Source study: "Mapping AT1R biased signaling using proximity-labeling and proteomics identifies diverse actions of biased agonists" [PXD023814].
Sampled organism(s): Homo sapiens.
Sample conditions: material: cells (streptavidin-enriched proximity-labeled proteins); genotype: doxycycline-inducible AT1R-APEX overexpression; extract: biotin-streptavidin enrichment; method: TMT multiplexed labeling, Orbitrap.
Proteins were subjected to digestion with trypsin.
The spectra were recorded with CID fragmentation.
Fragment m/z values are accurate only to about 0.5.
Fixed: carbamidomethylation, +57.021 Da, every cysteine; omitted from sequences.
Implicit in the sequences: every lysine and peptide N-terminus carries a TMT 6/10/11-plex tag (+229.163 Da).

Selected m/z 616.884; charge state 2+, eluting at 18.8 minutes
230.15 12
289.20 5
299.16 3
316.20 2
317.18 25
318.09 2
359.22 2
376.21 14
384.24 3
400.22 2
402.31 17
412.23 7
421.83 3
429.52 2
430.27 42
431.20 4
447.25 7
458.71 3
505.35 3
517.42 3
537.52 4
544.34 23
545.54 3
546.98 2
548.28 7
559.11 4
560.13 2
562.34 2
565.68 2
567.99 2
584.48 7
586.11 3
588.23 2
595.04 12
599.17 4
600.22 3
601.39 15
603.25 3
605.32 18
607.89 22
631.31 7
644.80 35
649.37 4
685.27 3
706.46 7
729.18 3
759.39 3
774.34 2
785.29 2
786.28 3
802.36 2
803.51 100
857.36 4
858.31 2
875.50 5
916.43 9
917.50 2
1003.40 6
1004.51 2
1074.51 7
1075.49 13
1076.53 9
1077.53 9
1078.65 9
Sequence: SLPGTTAK (prob. 99%)
PTMs: only the fixed ones
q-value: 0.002
Protein: Protein Niban 2 (NIBAN2, Q96TA1)
Precursor neutral mass: 1231.753 Da
Cleavage: one end was not made by the enzyme
Stretches of unproven order: none
Matched peaks: 289.20 a1 | 317.18 b1 | 359.22 y1-NH3 | 376.21 y1 | 402.31 a2 | 412.23 b2-H2O | 430.27 b2 | 431.20 b2 isotope | 447.25 y2 | 458.71 y7 2+ | 548.28 y3 | 584.48 b4 | 607.89 parent-H2O 2+ | 631.31 y4-H2O | 649.37 y4 | 685.27 b5 | 706.46 y5 | 803.51 y6 | 857.36 b7 | 858.31 b7 isotope | 916.43 y7 | 917.50 y7 isotope